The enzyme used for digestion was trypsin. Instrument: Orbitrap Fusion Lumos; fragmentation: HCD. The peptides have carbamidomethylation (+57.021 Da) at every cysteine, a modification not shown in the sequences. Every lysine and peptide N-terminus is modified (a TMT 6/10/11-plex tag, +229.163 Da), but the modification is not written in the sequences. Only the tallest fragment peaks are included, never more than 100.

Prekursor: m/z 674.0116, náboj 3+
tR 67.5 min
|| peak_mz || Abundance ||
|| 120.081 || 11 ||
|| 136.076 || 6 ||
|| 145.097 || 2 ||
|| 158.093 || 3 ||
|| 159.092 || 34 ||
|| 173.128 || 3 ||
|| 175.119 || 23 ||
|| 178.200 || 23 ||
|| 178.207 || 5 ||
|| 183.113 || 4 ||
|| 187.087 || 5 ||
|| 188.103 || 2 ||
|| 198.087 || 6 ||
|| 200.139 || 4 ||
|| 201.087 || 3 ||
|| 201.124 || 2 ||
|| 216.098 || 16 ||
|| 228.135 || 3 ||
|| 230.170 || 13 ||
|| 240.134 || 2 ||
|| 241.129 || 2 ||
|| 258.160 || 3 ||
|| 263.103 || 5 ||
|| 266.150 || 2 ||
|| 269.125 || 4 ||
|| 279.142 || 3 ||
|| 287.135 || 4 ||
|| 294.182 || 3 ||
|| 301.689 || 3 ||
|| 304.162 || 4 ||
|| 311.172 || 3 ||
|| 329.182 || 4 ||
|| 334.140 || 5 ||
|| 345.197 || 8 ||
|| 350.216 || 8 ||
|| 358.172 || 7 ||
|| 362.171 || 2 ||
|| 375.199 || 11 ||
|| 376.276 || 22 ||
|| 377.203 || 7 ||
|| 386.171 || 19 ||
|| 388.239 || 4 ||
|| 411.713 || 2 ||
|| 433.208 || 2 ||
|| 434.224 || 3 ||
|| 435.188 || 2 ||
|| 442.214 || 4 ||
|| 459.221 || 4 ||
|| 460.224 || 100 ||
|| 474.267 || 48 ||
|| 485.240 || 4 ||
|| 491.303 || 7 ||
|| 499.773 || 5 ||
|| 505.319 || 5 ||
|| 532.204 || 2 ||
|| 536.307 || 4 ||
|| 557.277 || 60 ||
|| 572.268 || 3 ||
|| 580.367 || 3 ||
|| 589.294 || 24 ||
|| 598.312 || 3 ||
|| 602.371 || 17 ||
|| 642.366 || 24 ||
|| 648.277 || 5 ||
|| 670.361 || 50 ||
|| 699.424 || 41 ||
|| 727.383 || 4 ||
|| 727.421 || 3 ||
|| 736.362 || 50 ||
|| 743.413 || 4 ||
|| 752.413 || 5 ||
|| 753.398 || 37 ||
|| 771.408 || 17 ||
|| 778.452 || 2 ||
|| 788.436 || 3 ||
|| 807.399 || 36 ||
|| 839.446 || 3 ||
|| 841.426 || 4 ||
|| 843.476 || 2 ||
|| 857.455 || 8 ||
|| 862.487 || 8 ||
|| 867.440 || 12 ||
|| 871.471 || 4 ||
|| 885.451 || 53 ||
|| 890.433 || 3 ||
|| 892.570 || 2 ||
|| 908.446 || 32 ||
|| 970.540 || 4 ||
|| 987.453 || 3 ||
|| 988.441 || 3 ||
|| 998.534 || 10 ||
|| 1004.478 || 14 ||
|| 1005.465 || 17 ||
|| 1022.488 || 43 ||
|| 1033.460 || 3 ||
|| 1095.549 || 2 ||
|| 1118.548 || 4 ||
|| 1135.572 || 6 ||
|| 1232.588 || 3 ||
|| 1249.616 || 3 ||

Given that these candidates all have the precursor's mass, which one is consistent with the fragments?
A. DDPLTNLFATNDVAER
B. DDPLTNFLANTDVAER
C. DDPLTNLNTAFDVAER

Candidate C. b and y ions matched: 16 for A, 14 for B and 19 for C.

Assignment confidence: 99%
Peak identities: 460.224 = b2; 557.277 = b3; 885.451 = b6; 670.361 = b4; 736.362 = y6; 474.267 = y4; 1022.488 = y9; 753.398 = b5-H2O; 807.399 = y7; 908.446 = y8; 642.366 = a4; 589.294 = y5; 175.119 = y1; 1005.465 = y9-NH3; 771.408 = b5; 216.098 = internal-TN; 1004.478 = y9-H2O; 230.170 = intact tag; 867.440 = b6-H2O; 375.199 = y3; 120.081 = immonium F; 998.534 = b7; 857.455 = a6; 345.197 = b1; 358.172 = y3-NH3; 1135.572 = y10; 198.087 = internal-TN-H2O; 334.140 = internal-AFD; 263.103 = internal-FD; 304.162 = y2; 743.413 = a5; 442.214 = b2-H2O; 200.139 = internal-NL-CO; 970.540 = a7; 1118.548 = y10-NH3; 329.182 = internal-LTN; 287.135 = y2-NH3; 890.433 = y8-H2O; 572.268 = y5-NH3; 228.135 = internal-NL; 1232.588 = y11-NH3; 1249.616 = y11; 158.093 = y1-NH3; 201.087 = internal-AE; 311.172 = internal-LTN-H2O; 362.171 = internal-FDV; 1095.549 = b8-NH3; 188.103 = y3^2; 435.188 = internal-TAFD; 433.208 = internal-AFDV